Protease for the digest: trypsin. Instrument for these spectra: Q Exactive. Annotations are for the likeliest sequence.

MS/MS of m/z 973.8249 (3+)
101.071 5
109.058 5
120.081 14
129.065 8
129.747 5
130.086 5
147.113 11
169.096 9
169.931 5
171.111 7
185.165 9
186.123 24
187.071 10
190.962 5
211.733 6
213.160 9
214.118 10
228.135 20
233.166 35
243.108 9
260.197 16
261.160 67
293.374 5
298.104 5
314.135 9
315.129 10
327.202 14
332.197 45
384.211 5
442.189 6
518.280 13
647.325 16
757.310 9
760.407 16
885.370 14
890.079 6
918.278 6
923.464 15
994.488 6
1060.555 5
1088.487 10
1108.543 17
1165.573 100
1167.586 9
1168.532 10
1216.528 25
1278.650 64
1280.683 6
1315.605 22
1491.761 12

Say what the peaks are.
y1 +K 147.113
y2 +I 260.197
y4 +EE 518.280
y5 +E 647.325
y6 +I 760.407
y7 +Y 923.464
y9 +NA 1108.543
y10 +G 1165.573
y11 +I 1278.650
y13 +NV 1491.761
b2 +IF 261.160
b3 +A 332.197
b10 1088.487
b11 +Q 1216.528
b12 +V 1315.605
y1-NH3 130.086
a2 233.166
int. AP 169.096
int. IG 171.111
int. VI-CO 185.165
int. NV-CO 186.123
int. EG 187.071
int. VI 213.160
int. NV 214.118
int. QV 228.135
int. GNA 243.108
int. PTD 314.135
int. QEG 315.129
int. VIN 327.202
int. PTDQ 442.189
immonium Q 101.071
immonium F 120.081

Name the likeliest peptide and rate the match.
IFAPTDQEGEQVINVIGNAYIEEEIK
How sure: 99%

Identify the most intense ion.
m/z 1165.573 = y10; the last 10 residues (GNAYIEEEIK), charge 1+.

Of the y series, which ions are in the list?
y1, y2, y4, y5, y6, y7, y9, y10, y11 and y13.